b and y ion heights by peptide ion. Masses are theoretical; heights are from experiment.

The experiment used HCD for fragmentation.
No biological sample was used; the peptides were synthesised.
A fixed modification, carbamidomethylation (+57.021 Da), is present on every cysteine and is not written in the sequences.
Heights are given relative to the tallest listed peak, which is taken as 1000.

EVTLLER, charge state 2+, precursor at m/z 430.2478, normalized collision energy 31
175.119  240 = y(1)
229.118  90 = b(2)
265.668  40 = y(4)++
304.162  320 = y(2)
316.192  20 = y(5)++
330.166  20 = b(3)
417.246  1000 = y(3)
530.330  430 = y(4)
631.377  970 = y(5)
730.446  20 = y(6)

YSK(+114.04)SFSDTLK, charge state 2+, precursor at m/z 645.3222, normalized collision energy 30
147.113  230 = y(1)
251.103  100 = b(2)
260.197  80 = y(2)
361.245  140 = y(3)
476.271  60 = y(4)
493.241  170 = b(3)
520.275  360 = y(8)++
563.304  180 = y(5)
563.791  380 = y(9)++
580.273  40 = b(4)
710.372  290 = y(6)
727.341  20 = b(5)
797.404  1000 = y(7)
814.373  10 = b(6)
929.400  20 = b(7)
1030.448  30 = b(8)
1039.542  230 = y(8)
1126.574  190 = y(9)
1143.532  20 = b(9)

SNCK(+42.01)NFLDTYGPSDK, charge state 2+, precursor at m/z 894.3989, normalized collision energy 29
147.113  50 = y(1)
202.082  170 = b(2)
262.140  100 = y(2)
349.172  60 = y(3)
362.113  250 = b(3)
446.225  460 = y(4)
503.246  1000 = y(5)
532.218  110 = b(4)
646.261  60 = b(5)
666.309  360 = y(6)
713.846  30 = y(12)++
767.357  430 = y(7)
793.330  130 = b(6)
793.861  140 = y(13)++
882.384  700 = y(8)
906.414  30 = b(7)
995.468  690 = y(9)
1021.441  10 = b(8)
1142.536  470 = y(10)
1256.579  690 = y(11)
1426.685  220 = y(12)
1586.716  40 = y(13)

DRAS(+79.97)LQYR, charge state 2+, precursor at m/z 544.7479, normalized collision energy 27
175.119  210 = y(1)
272.135  80 = b(2)
338.182  180 = y(2)
343.172  70 = b(3)
466.241  150 = y(3)
487.234  1000 = y(7)++
510.171  60 = b(4)
579.325  330 = y(4)
623.255  20 = b(5)
746.323  60 = y(5)
751.313  160 = b(6)
817.360  60 = y(6)
914.377  80 = b(7)

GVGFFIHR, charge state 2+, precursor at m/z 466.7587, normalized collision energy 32
157.097  220 = b(2)
175.119  390 = y(1)
214.119  130 = b(3)
286.669  70 = y(4)++
312.178  230 = y(2)
360.203  50 = y(5)++
361.187  10 = b(4)
388.714  120 = y(6)++
425.262  300 = y(3)
438.248  10 = y(7)++
572.330  670 = y(4)
719.399  150 = y(5)
758.398  20 = b(7)
776.420  1000 = y(6)

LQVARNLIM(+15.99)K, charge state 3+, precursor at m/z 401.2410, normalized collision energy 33
147.113  1000 = y(1)
242.150  303 = b(2)
294.148  518 = y(2)
341.218  71 = b(3)
341.703  71 = b(6)++
398.245  71 = b(7)++
407.232  107 = y(3)
431.252  179 = y(7)++
480.787  518 = y(8)++
528.305  89 = b(9)++
544.816  107 = y(9)++
568.357  125 = b(5)
634.359  54 = y(5)
682.399  250 = b(6)
795.484  393 = b(7)
861.497  143 = y(7)